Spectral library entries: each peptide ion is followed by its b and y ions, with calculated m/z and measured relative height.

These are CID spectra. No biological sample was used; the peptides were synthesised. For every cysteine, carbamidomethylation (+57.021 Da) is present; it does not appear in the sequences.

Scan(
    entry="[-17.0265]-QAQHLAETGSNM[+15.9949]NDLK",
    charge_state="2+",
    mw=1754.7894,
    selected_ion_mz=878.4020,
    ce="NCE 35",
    peaks={260.197: (10, "y2"), 311.135: (1, "b3"), 375.224: (2, "y3"), 431.706: (1, "b8(2+)"), 448.194: (67, "b4"), 489.267: (5, "y4"), 561.278: (71, "b5"), 562.748: (12, "y10(2+)"), 632.315: (57, "b6"), 634.272: (3, "b12(2+)"), 636.302: (5, "y5"), 691.294: (8, "b13(2+)"), 723.338: (27, "y13(2+)"), 748.807: (3, "b14(2+)"), 750.345: (9, "y6"), 761.358: (64, "b7"), 787.367: (3, "y14(2+)"), 805.349: (2, "b15(2+)"), 822.886: (1, "y15(2+)"), 837.377: (48, "y7"), 862.405: (18, "b8"), 894.399: (31, "y8"), 919.427: (7, "b9"), 995.446: (57, "y9"), 1006.459: (6, "b10"), 1120.502: (9, "b11"), 1124.489: (46, "y10"), 1195.526: (100, "y11"), 1267.537: (7, "b12"), 1308.610: (27, "y12"), 1381.580: (4, "b13"), 1445.669: (1, "y13"), 1496.607: (38, "b14"), 1609.691: (12, "b15")}
)

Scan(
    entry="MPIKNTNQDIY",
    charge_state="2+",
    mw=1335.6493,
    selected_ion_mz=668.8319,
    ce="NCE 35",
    peaks={229.101: (3, "b2"), 295.165: (5, "y2"), 342.185: (17, "b3"), 343.189: (2, "b6(2+)"), 400.210: (3, "b7(2+)"), 464.239: (6, "b8(2+)"), 470.280: (7, "b4"), 498.243: (4, "y8(2+)"), 521.753: (65, "b9(2+)"), 538.251: (11, "y4"), 554.785: (16, "y9(2+)"), 578.295: (100, "b10(2+)"), 584.323: (2, "b5"), 603.312: (19, "y10(2+)"), 652.294: (4, "y5"), 685.370: (4, "b6"), 799.413: (5, "b7"), 867.384: (2, "y7"), 927.472: (11, "b8"), 995.479: (7, "y8"), 1042.499: (16, "b9"), 1108.563: (3, "y9"), 1155.583: (5, "b10"), 1205.616: (3, "y10")}
)

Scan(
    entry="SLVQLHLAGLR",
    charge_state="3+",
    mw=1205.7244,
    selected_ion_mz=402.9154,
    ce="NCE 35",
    peaks={173.116: (75, "y3(2+)"), 175.119: (2, "y1"), 201.123: (47, "b2"), 288.203: (10, "y2"), 300.192: (8, "b3"), 333.706: (4, "y6(2+)"), 345.224: (4, "y3"), 390.248: (18, "y7(2+)"), 416.262: (6, "y4"), 454.277: (49, "y8(2+)"), 503.811: (100, "y9(2+)"), 529.346: (2, "y5"), 560.353: (4, "y10(2+)")}
)

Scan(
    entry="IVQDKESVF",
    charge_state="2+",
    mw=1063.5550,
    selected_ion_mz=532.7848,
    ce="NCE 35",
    peaks={166.086: (22, "y1"), 213.160: (24, "b2"), 265.155: (11, "y2"), 305.166: (3, "y5(2+)"), 341.218: (12, "b3"), 352.187: (4, "y3"), 357.195: (3, "b6(2+)"), 362.679: (1, "y6(2+)"), 400.711: (29, "b7(2+)"), 426.709: (54, "y7(2+)"), 450.245: (15, "b8(2+)"), 456.245: (15, "b4"), 476.243: (19, "y8(2+)"), 481.229: (7, "y4"), 584.340: (4, "b5"), 609.324: (6, "y5"), 713.383: (5, "b6"), 724.351: (34, "y6"), 800.415: (16, "b7"), 852.410: (100, "y7"), 899.483: (90, "b8"), 951.478: (5, "y8")}
)

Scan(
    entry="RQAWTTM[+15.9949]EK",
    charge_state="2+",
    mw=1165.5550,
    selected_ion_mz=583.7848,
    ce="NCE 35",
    peaks={276.155: (14, "y2"), 510.732: (29, "b8(2+)"), 524.238: (29, "y4"), 542.283: (100, "b4"), 625.286: (29, "y5"), 643.331: (29, "b5"), 744.379: (29, "b6"), 891.414: (43, "b7"), 1020.457: (57, "b8")}
)

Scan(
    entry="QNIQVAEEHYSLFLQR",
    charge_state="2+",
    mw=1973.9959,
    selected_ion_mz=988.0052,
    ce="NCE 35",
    peaks={356.193: (8, "b3"), 416.262: (50, "y3"), 525.254: (8, "b9(2+)"), 532.288: (100, "y8(2+)"), 563.330: (42, "y4"), 583.320: (42, "b5"), 676.414: (25, "y5"), 696.849: (25, "y11(2+)"), 746.383: (33, "y12(2+)"), 763.446: (75, "y6"), 780.378: (8, "b13(2+)"), 783.400: (25, "b7"), 810.412: (50, "y13(2+)"), 866.954: (67, "y14(2+)"), 900.949: (8, "b15(2+)"), 912.442: (83, "b8"), 923.976: (58, "y15(2+)"), 926.509: (75, "y7"), 1049.501: (17, "b9"), 1063.568: (67, "y8"), 1192.611: (58, "y9"), 1212.564: (17, "b10"), 1321.654: (67, "y10"), 1392.691: (92, "y11"), 1412.680: (17, "b12"), 1491.759: (25, "y12"), 1619.818: (17, "y13")}
)

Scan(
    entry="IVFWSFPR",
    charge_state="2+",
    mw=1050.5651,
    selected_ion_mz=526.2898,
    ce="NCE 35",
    peaks={175.119: (1, "y1"), 213.160: (25, "b2"), 272.172: (7, "y2"), 360.228: (10, "b3"), 419.240: (13, "y3"), 420.214: (50, "y6(2+)"), 469.748: (2, "y7(2+)"), 506.272: (28, "y4"), 546.307: (6, "b4"), 633.340: (5, "b5"), 692.352: (25, "y5"), 780.408: (4, "b6"), 839.420: (100, "y6"), 877.461: (1, "b7"), 938.488: (2, "y7")}
)

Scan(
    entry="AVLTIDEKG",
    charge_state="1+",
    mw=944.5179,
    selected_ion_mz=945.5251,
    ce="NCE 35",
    peaks={284.197: (5, "b3"), 333.177: (14, "y3"), 385.245: (37, "b4"), 448.204: (60, "y4"), 498.329: (35, "b5"), 561.288: (42, "y5"), 613.356: (61, "b6"), 662.336: (81, "y6"), 742.398: (68, "b7"), 775.420: (100, "y7"), 870.493: (72, "b8"), 874.488: (4, "y8")}
)

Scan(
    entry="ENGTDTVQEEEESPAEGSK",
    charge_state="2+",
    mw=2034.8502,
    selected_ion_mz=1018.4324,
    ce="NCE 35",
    peaks={291.166: (4, "y3"), 402.162: (6, "b4"), 420.209: (12, "y4"), 467.212: (2, "y9(2+)"), 491.246: (2, "y5"), 517.189: (7, "b5"), 588.299: (86, "y6"), 618.237: (4, "b6"), 660.284: (2, "y12(2+)"), 675.331: (94, "y7"), 709.818: (1, "y13(2+)"), 717.305: (13, "b7"), 804.373: (43, "y8"), 817.855: (5, "y15(2+)"), 845.364: (13, "b8"), 868.379: (3, "y16(2+)"), 896.890: (17, "y17(2+)"), 933.416: (54, "y9"), 953.911: (5, "y18(2+)"), 974.406: (14, "b9"), 1062.459: (54, "y10"), 1103.449: (10, "b10"), 1191.501: (59, "y11"), 1232.491: (8, "b11"), 1319.560: (100, "y12"), 1361.534: (20, "b12"), 1418.628: (24, "y13"), 1448.566: (15, "b13"), 1519.676: (23, "y14"), 1616.656: (3, "b15"), 1634.703: (7, "y15"), 1745.698: (5, "b16"), 1889.752: (3, "b18")}
)

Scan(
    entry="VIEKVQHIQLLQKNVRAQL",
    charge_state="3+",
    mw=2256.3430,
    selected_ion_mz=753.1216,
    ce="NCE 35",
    peaks={244.153: (2, "y4(2+)"), 260.160: (4, "y2"), 342.202: (6, "b3"), 414.756: (1, "y7(2+)"), 417.745: (4, "b7(2+)"), 470.297: (13, "b4"), 474.287: (3, "b8(2+)"), 478.785: (3, "y8(2+)"), 487.299: (16, "y4"), 535.327: (21, "y9(2+)"), 538.317: (9, "b9(2+)"), 569.366: (16, "b5"), 586.367: (14, "y5"), 591.870: (9, "y10(2+)"), 594.859: (17, "b10(2+)"), 651.401: (17, "b11(2+)"), 655.899: (12, "y11(2+)"), 697.424: (12, "b6"), 700.410: (60, "y6"), 712.441: (12, "y12(2+)"), 715.430: (50, "b12(2+)"), 779.477: (14, "b13(2+)"), 780.970: (31, "y13(2+)"), 828.505: (32, "y7"), 834.483: (12, "b7"), 836.499: (40, "b14(2+)"), 845.000: (48, "y14(2+)"), 886.033: (20, "b15(2+)"), 894.534: (81, "y15(2+)"), 947.567: (11, "b8"), 956.564: (28, "y8"), 958.581: (44, "y16(2+)"), 964.084: (7, "b16(2+)"), 999.602: (7, "b17(2+)"), 1023.103: (100, "y17(2+)"), 1063.631: (6, "b18(2+)"), 1069.648: (16, "y9"), 1075.626: (6, "b9"), 1079.645: (2, "y18(2+)"), 1182.732: (6, "y10"), 1188.710: (3, "b10"), 1301.794: (6, "b11"), 1310.790: (4, "y11"), 1423.874: (2, "y12"), 1429.853: (2, "b12")}
)

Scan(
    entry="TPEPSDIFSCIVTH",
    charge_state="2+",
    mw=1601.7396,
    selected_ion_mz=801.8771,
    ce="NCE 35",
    peaks={257.124: (9, "y2"), 328.150: (14, "b3"), 356.193: (9, "y3"), 425.203: (2, "b4"), 469.277: (5, "y4"), 512.235: (6, "b5"), 589.779: (2, "y10(2+)"), 627.262: (13, "b6"), 629.308: (12, "y5"), 638.306: (46, "y11(2+)"), 702.827: (16, "y12(2+)"), 716.340: (41, "y6"), 740.346: (17, "b7"), 751.353: (20, "y13(2+)"), 863.408: (63, "y7"), 887.415: (6, "b8"), 974.447: (4, "b9"), 976.492: (30, "y8"), 1091.519: (12, "y9"), 1134.477: (8, "b10"), 1178.551: (7, "y10"), 1247.561: (13, "b11"), 1275.604: (100, "y11"), 1346.630: (17, "b12"), 1404.646: (10, "y12"), 1447.677: (9, "b13")}
)